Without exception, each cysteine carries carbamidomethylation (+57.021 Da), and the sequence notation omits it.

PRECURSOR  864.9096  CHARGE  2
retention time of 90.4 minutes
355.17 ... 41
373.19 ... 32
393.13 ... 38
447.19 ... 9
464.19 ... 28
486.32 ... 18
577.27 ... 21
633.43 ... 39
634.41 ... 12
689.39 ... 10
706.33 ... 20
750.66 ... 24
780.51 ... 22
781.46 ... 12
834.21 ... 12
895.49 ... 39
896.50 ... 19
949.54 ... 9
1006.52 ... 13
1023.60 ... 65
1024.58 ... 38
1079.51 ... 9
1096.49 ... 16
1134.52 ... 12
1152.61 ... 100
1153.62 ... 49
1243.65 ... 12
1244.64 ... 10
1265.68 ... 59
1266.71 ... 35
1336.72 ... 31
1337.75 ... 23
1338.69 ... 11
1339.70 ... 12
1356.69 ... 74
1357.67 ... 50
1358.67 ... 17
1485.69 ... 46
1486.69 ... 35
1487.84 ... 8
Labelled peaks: {"373.19": "y3", "393.13": "b3", "447.19": "b4-NH3", "464.19": "b4", "486.32": "y4", "577.27": "b5", "633.43": "y5", "634.41": "y5 M+1", "689.39": "b6-NH3", "706.33": "b6", "750.66": "y12(2+)", "780.51": "y6", "781.46": "y6 M+1", "895.49": "y7", "896.50": "y7 M+1", "949.54": "b8", "1006.52": "y8-NH3", "1023.60": "y8", "1024.58": "y8 M+1", "1079.51": "b9-NH3", "1096.49": "b9", "1134.52": "y9-H2O", "1152.61": "y9", "1153.62": "y9 M+1", "1243.65": "b10", "1244.64": "b10 M+1", "1265.68": "y10", "1266.71": "y10 M+1", "1336.72": "y11", "1337.75": "y11 M+1", "1339.70": "b11-NH3", "1356.69": "b11", "1357.67": "b11 M+1", "1485.69": "b12", "1486.69": "b12 M+1"}
Candidate sequences:
1. NDYALEQDFFIEPK - 99%
Modifications: none
Error: +0.2 ppm
Explained intensity: 92%
Bonds covered: 11 of 13
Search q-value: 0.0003
Precursor neutral mass: 1727.805 Da
Order not fixed by the main ion series: N1-D2, P13-K14

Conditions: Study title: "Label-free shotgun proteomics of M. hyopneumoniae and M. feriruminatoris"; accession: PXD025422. Organisms in this study: Mesomycoplasma hyopneumoniae 232 and Mycoplasma feriruminatoris. Whole-proteome label-free shotgun comparison of a slow-growing mycoplasma (M. hyopneumoniae) and a fast-growing one (M. feriruminatoris) to study proteome features linked to growth rate. Cells of each species were grown in their own medium, lysed with urea or SDS buffer, with two biological replicates per condition and species. enzyme=trypsin. The peptide ions were fragmented by CID; the mass spectrometer was LTQ Orbitrap Velos. Fragment tolerance: 0.5 m/z.